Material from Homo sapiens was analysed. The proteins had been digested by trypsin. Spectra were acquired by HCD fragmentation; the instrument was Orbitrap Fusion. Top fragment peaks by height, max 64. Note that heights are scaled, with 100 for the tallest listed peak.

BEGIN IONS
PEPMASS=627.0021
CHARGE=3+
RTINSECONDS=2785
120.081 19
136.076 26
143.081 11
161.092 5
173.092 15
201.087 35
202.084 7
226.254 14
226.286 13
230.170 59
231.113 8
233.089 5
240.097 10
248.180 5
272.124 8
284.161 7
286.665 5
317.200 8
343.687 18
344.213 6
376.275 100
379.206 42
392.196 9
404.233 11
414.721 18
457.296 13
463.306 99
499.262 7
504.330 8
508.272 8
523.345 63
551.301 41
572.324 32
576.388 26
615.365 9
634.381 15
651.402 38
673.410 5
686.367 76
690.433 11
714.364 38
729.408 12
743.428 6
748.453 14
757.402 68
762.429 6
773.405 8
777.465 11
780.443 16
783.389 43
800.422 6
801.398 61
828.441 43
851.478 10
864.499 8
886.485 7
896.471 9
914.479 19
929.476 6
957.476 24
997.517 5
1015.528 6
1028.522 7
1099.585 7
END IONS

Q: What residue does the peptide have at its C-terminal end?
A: K, lysine.

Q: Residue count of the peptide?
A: Residue count: 13.

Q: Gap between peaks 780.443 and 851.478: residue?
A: The spacing comes out at 71.035. That corresponds to alanine (A), residue mass 71.037.

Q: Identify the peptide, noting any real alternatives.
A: (tmt)-NLDNAAEAAEQFK(tmt)
Match confidence: 0.99
Also possible: none found

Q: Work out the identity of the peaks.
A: {"immonium F": 120.081, "tag ion": 230.170, "internal AAE": 272.124, "b1+": 344.213, "y1+": 376.275, "b2+": 457.296, "y2+": 523.345, "b3+": 572.324, "y3-NH3+": 634.381, "y3+": 651.402, "b4+": 686.367, "a5+": 729.408, "b5+": 757.402, "y4-H2O+": 762.429, "y4+": 780.443, "b6+": 828.441, "y5+": 851.478, "b7+": 957.476, "b8+": 1028.522}

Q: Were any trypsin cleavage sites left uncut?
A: No.